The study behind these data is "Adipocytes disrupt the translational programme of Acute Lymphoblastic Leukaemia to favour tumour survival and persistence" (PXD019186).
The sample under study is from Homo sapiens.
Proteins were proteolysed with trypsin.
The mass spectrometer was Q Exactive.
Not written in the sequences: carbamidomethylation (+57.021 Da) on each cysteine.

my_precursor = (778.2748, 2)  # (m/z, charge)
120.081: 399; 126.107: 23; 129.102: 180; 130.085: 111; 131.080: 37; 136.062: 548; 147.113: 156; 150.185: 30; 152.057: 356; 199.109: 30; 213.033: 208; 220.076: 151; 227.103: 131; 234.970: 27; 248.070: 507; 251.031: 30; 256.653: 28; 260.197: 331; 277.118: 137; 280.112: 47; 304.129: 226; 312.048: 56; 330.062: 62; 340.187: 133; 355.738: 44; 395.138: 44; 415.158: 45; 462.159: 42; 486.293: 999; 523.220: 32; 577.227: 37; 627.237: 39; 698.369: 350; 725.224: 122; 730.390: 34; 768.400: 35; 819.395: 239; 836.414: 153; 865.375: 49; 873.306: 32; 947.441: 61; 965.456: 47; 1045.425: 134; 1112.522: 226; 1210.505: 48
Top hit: SCFES(ph)S(ph)PDPELK [secure]
Theoretical neutral mass: 1554.5351 Da | Precursor mass error: -0.0 ppm | Share of listed intensity explained: 56% | Bonds covered: 7 of 11 | Order taken from the database: S1-C2, E4-S5, P7-D8, P9-E10
Ion assignments: 120.081 immonium F, 129.102 y1-H2O, 130.085 y1-NH3, 147.113 y1, 199.109 int(PE-CO), 220.076 a2, 227.103 int(PE), 248.070 b2, 260.197 y2, 277.118 int(FE), 340.187 int(PEL), 395.138 b3, 486.293 y4, 698.369 y6, 865.375 y7, 1210.505 y10-H3PO4